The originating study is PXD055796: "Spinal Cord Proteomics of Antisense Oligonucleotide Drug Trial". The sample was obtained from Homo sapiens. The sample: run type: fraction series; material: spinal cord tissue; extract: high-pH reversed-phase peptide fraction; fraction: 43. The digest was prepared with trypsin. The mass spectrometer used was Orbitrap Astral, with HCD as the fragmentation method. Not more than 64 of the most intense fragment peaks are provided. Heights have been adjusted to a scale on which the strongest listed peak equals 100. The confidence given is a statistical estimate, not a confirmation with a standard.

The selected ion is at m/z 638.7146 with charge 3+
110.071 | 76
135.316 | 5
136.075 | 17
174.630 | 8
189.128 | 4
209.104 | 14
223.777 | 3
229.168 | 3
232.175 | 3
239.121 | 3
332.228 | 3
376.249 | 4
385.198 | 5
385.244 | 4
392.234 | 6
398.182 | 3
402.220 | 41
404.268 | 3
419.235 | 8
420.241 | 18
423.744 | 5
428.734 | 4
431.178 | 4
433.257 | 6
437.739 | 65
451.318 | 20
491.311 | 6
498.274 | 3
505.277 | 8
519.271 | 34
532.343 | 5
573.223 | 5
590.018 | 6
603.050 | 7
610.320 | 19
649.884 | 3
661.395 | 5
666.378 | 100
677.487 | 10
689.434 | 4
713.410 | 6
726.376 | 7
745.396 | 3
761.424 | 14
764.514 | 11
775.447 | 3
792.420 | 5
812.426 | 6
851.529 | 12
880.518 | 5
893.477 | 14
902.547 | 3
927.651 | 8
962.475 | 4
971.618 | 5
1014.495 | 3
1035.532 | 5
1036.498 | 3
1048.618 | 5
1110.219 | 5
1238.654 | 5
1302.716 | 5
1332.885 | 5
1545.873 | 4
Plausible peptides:
  [TMTpro]-DVFHAYLSLLK[TMTpro] | very high
Modified residues: a TMTpro tag on the N-terminus and a TMTpro tag on K11 | Calculated monoisotopic mass: 1913.1272 Da | Precursor mass error: -2.7 ppm | Share of listed intensity explained: 62% | Backbone bonds with an ion: 8 of 10 | Protein: Cullin-associated NEDD8-dissociated protein 1 (CAND1, Q86VP6) | Protein's organism: Homo sapiens | Specificity: one end was not made by the enzyme | Stretches of unproven order: V2-F3
Matched peaks:
| m/z | ion |
|---|---|
| 110.071 | immonium H |
| 136.075 | immonium Y |
| 209.104 | int. HA |
| 402.220 | b4^2+ |
| 420.241 | b1 |
| 428.734 | b5-18^2+ |
| 437.739 | b5^2+ |
| 451.318 | y1 |
| 491.311 | a2 |
| 519.271 | b6^2+ |
| 610.320 | b8-18^2+ |
| 666.378 | b3 |
| 677.487 | y3 |
| 764.514 | y4 |